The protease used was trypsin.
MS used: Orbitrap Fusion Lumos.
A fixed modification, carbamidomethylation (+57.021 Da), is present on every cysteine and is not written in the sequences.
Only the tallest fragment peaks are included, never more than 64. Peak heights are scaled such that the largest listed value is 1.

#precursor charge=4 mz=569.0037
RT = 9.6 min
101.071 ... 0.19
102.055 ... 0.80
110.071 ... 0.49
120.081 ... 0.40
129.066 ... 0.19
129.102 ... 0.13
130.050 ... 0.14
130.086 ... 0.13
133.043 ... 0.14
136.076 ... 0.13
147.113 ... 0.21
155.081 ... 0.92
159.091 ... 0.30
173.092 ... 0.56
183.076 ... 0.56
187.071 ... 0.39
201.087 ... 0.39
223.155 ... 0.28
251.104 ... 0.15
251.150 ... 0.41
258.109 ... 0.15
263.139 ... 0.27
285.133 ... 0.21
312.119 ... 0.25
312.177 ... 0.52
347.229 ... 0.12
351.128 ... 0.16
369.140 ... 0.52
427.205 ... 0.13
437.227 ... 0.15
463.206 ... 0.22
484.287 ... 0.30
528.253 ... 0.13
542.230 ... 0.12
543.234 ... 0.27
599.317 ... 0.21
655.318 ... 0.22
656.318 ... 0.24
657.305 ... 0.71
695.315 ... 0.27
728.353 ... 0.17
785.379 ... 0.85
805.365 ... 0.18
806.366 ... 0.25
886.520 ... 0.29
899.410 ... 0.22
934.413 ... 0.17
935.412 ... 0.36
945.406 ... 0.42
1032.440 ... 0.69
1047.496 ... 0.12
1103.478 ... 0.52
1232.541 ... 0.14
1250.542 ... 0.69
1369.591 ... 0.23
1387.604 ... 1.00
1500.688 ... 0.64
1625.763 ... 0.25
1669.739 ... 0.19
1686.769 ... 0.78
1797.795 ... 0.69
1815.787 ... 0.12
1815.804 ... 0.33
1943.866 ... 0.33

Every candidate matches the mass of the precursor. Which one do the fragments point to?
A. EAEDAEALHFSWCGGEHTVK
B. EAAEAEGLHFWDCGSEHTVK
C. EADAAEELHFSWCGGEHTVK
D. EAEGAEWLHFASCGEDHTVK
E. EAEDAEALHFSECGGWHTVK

D, sequence EAEGAEWLHFASCGEDHTVK.

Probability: 99%
Fragment assignments: 1387.604 (y12+), 785.379 (y7+), 102.055 (a1+), 1686.769 (y14+), 1250.542 (y11+), 1032.440 (y9+), 1797.795 (y15-H2O+), 1500.688 (y13+), 173.092 (a2+), 183.076 (b2-H2O+), 1103.478 (y10+), 369.140 (b4-H2O+), 110.071 (H immonium), 945.406 (y8+), 251.150 (int LH), 120.081 (F immonium), 201.087 (b2+), 187.071 (int EG), 935.412 (y16-NH3++), 1943.866 (y17+), 1815.804 (y15+), 159.091 (W immonium), 484.287 (y4+), 223.155 (int LH-CO), 543.234 (y10-H2O++), 312.119 (b3-H2O+), 1369.591 (y12-H2O+), 463.206 (y12+++), 899.410 (y15-H2O++), 147.113 (y1+), 285.133 (int HF), 599.317 (y5+), 1669.739 (y14-NH3+), 101.071 (int GA-CO), 129.066 (int GA), 728.353 (y6+), 437.227 (int WLH), 258.109 (int AEG), 1232.541 (y11-H2O+), 133.043 (C(cam) immonium), 130.086 (y1-NH3+), 129.102 (y1-H2O+), 347.229 (y3+)